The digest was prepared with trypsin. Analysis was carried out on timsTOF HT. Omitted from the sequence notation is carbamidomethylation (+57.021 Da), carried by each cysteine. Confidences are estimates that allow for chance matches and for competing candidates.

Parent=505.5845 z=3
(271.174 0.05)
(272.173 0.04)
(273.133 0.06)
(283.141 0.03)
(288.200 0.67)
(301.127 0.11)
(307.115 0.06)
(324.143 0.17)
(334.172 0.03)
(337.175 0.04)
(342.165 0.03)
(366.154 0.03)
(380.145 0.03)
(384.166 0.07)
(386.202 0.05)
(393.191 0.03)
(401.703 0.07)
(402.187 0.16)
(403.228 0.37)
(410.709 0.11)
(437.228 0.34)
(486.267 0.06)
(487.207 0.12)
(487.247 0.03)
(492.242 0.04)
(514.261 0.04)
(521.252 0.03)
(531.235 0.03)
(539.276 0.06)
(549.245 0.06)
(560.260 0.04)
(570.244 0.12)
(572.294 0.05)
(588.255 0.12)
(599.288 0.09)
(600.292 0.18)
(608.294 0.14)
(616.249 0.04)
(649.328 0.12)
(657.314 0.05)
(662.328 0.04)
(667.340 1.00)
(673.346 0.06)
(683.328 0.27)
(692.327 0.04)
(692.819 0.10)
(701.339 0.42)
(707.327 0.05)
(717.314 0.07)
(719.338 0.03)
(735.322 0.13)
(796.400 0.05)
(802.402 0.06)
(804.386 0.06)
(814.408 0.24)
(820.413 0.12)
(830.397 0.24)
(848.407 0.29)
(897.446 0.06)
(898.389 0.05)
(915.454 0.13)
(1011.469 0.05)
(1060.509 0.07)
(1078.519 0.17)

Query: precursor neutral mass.
M = (m/z − 1.00728) × 3 = 1513.732 Da.

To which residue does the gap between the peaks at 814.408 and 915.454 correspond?
Gap: 101.046 | Match: threonine (T) | Residue mass: 101.048

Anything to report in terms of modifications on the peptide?
No modifications to list.

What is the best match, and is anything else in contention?
1. IWHYTFYTDLR, 99%

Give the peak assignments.
271.174 (y2-NH3+), 272.173 (a2+), 273.133 (internal-HY-CO), 288.200 (y2+), 301.127 (internal-HY), 324.143 (internal-WH), 334.172 (y5++), 342.165 (b5-H2O++), 380.145 (internal-YTD), 386.202 (y3-NH3+), 403.228 (y3+), 437.228 (b3+), 486.267 (y4-H2O+), 487.207 (internal-WHY), 487.247 (y4-NH3+), 549.245 (internal-HYTF), 572.294 (a4+), 588.255 (internal-WHYT), 599.288 (y9-H2O++), 600.292 (b4+), 608.294 (y9++), 649.328 (y5-H2O+), 667.340 (y5+), 673.346 (a5+), 683.328 (b5-H2O+), 692.327 (y10-H2O++), 692.819 (y10-NH3++), 701.339 (b5+), 796.400 (y6-H2O+), 814.408 (y6+), 820.413 (a6+), 830.397 (b6-H2O+), 848.407 (b6+), 897.446 (y7-H2O+), 915.454 (y7+), 1011.469 (b7+), 1060.509 (y8-H2O+), 1078.519 (y8+)

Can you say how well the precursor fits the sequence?
Theoretical m/z 505.5857; mass error -2.5 ppm.